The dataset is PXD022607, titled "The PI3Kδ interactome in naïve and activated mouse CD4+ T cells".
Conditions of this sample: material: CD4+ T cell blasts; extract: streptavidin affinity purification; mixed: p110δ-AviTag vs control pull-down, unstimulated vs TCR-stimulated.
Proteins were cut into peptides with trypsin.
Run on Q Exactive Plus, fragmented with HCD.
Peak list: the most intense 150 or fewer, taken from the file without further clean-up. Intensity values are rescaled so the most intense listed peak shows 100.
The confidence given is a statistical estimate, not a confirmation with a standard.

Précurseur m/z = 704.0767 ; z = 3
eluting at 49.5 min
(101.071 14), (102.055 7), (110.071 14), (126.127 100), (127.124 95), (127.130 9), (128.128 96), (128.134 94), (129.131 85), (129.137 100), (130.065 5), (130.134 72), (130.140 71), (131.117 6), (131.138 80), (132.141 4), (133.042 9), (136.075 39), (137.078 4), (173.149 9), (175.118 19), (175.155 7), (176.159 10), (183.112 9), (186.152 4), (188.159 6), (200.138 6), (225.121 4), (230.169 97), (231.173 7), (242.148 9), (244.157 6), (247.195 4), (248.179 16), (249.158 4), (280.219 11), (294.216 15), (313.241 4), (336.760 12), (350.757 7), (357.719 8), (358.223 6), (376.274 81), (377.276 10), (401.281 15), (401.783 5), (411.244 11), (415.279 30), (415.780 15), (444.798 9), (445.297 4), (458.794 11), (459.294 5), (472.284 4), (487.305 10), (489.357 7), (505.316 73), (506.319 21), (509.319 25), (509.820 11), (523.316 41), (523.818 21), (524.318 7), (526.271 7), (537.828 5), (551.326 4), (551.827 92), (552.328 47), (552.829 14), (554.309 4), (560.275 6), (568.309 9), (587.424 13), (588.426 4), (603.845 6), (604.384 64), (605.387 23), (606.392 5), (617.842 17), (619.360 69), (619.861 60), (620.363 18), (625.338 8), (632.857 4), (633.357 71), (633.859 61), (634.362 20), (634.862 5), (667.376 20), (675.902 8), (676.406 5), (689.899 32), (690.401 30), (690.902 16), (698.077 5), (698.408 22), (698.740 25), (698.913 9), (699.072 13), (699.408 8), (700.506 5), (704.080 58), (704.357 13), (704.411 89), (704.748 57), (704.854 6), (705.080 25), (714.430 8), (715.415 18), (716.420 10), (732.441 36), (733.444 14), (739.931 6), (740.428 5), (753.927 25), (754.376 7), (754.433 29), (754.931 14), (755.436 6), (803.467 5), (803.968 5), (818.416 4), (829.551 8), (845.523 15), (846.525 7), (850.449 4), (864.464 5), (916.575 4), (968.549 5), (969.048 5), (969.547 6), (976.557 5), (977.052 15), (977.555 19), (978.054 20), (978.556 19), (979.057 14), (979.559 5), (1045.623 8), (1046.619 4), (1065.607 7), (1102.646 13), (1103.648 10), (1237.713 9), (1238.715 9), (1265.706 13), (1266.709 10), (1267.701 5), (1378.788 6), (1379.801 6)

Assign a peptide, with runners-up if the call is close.
- [TMT6plex]-K[TMT6plex]IESEGYLQVEK[TMT6plex]: 0.90

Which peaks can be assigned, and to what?
376.274 -> y1; 505.316 -> y2; 604.384 -> y3; 732.441 -> y4; 845.523 -> y5; 1065.607 -> y7; 587.424 -> b1; 294.216 -> b1²⁺; 700.506 -> b2; 350.757 -> b2²⁺; 829.551 -> b3; 415.279 -> b3²⁺; 916.575 -> b4; 458.794 -> b4²⁺; 1045.623 -> b5; 523.316 -> b5²⁺; 1102.646 -> b6; 551.827 -> b6²⁺; 1265.706 -> b7; 633.357 -> b7²⁺; 1378.788 -> b8; 689.899 -> b8²⁺; 753.927 -> b9²⁺; 803.467 -> b10²⁺; 487.305 -> y2-H2O; 244.157 -> y2-H2O²⁺; 714.430 -> y4-H2O; 715.415 -> y4-NH3; 357.719 -> y4-H2O²⁺; 1237.713 -> a7; 698.077 -> precursor-H2O³⁺; 698.408 -> precursor-NH3³⁺; 704.080 -> precursor³⁺; 242.148 -> int. LQ; 101.071 -> imm. Q; 102.055 -> imm. E; 136.075 -> imm. Y; 230.169 -> intact tag; 126.127 -> reporter ion; 127.124 -> reporter ion; 127.130 -> reporter ion; 128.128 -> reporter ion; 128.134 -> reporter ion; 129.131 -> reporter ion; 129.137 -> reporter ion; 130.134 -> reporter ion; 130.140 -> reporter ion; 131.138 -> reporter ion; 132.141 -> reporter ion iso1; 137.078 -> imm. Y iso1; 231.173 -> intact tag iso1; 358.223 -> y4-H2O²⁺ iso1; 377.276 -> y1 iso1; 415.780 -> b3²⁺ iso1; 459.294 -> b4²⁺ iso1; 506.319 -> y2 iso1; 523.818 -> b5²⁺ iso1; 524.318 -> b5²⁺ iso2; 552.328 -> b6²⁺ iso1; 552.829 -> b6²⁺ iso2; 588.426 -> b1 iso1; 605.387 -> y3 iso1; 606.392 -> y3 iso2; 633.859 -> b7²⁺ iso1; 634.362 -> b7²⁺ iso2; 634.862 -> b7²⁺ iso3; 690.401 -> b8²⁺ iso1; 690.902 -> b8²⁺ iso2; 698.740 -> precursor-NH3³⁺ iso1; 699.072 -> precursor-NH3³⁺ iso2; 699.408 -> precursor-NH3³⁺ iso3; 704.411 -> precursor³⁺ iso1; 704.748 -> precursor³⁺ iso2; 705.080 -> precursor³⁺ iso3; 716.420 -> y4-NH3 iso1; 733.444 -> y4 iso1; 754.433 -> b9²⁺ iso1; 754.931 -> b9²⁺ iso2; 755.436 -> b9²⁺ iso3; 803.968 -> b10²⁺ iso1; 846.525 -> y5 iso1; 1046.619 -> b5 iso1; 1103.648 -> b6 iso1; 1238.715 -> a7 iso1; 1266.709 -> b7 iso1; 1379.801 -> b8 iso1

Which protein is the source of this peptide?
Centrosomal protein of 55 kDa (Cep55, Q8BT07), residues 222 to 233.

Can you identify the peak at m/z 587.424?
The peak at m/z 587.424 is b1: the first residue (K), charge 1+.

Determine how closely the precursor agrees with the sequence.
The computed m/z is 704.0836; the error is therefore -9.8 ppm.

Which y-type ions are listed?
y1, y2, y3, y4, y5 and y7.